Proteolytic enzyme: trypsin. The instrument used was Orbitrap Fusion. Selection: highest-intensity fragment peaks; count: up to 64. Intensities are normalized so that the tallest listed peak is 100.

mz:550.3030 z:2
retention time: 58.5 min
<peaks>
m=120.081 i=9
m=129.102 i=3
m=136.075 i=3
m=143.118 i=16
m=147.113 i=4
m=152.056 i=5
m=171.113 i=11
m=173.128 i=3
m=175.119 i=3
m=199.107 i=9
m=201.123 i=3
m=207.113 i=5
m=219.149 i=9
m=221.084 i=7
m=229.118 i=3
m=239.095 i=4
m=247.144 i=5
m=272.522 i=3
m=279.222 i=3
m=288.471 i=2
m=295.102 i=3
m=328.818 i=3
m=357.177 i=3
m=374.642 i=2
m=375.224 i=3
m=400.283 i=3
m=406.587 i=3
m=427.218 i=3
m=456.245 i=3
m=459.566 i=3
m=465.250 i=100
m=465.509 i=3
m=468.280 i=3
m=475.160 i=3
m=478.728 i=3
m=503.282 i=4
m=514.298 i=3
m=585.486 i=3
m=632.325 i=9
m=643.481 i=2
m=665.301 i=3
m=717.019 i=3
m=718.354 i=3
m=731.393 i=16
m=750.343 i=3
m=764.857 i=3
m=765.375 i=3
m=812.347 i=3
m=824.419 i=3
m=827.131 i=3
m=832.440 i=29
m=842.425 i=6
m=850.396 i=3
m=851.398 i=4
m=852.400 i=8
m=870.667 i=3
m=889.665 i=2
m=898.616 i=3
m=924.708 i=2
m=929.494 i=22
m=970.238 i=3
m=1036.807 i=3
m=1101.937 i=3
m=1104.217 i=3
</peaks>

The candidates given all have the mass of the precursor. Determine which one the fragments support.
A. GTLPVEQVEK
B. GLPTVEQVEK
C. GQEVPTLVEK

B, sequence GLPTVEQVEK. Totals of matched b and y ions: 6 for A, 10 for B and 2 for C.

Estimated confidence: 99%
Peak annotations:
129.102  y1-H2O
143.118  a2
147.113  y1
171.113  b2
173.128  int(TV-CO)
199.107  int(PT)
201.123  int(TV)
229.118  int(VE)
357.177  int(VEQ)
375.224  y3
427.218  int(PTVE)
456.245  y8-H2O²⁺
465.250  y8²⁺
468.280  b5
503.282  y4
632.325  y5
731.393  y6
832.440  y7
929.494  y8